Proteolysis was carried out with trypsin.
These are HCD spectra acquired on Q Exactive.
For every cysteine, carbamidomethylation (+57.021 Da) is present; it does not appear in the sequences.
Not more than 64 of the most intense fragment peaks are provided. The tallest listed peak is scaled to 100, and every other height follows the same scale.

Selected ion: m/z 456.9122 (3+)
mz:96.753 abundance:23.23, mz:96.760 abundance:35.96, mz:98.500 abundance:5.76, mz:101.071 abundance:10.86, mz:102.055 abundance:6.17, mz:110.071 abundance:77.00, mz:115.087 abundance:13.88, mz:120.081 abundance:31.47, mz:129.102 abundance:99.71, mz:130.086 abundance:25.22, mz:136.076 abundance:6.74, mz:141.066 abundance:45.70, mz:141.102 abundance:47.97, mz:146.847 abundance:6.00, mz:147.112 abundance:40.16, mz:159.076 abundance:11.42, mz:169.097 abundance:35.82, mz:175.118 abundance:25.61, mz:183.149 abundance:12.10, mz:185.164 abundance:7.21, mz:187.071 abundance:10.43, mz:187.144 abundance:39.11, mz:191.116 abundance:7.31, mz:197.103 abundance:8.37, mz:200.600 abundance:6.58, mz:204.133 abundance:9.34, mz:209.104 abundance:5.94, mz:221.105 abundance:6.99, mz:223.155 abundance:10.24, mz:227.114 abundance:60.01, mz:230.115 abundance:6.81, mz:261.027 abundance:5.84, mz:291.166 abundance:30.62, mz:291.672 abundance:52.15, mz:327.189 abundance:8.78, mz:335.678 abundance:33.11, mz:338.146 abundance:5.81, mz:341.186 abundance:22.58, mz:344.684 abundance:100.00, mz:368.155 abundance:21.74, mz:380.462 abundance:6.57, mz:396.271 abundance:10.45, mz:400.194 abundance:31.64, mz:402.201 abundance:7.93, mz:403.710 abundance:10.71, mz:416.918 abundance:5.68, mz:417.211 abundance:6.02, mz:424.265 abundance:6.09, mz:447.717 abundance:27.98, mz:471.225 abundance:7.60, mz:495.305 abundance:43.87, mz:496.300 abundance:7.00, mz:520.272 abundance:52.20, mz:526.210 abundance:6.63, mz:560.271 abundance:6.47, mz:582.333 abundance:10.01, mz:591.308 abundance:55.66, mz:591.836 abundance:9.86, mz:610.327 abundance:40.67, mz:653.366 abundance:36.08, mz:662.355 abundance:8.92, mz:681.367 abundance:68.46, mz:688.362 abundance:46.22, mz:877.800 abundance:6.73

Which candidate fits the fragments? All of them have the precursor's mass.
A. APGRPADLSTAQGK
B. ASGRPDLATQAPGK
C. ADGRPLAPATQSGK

ADGRPLAPATQSGK, listed as C.

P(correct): 0.99
Assigned peaks:
  147.112 y1
  204.133 y2
  291.166 y3
  520.272 y5
  591.308 y6
  688.362 y7
  344.684 y7++
  591.836 y12++
  187.071 b2
  400.194 b4
  200.600 b4++
  610.327 b6
  681.367 b7
  341.186 b7++
  129.102 y1-H2O
  130.086 y1-NH3
  402.201 y4-NH3
  335.678 y7-H2O++
  159.076 a2
  582.333 a6
  653.366 a7
  424.265 int(GRPL)
  101.071 immonium Q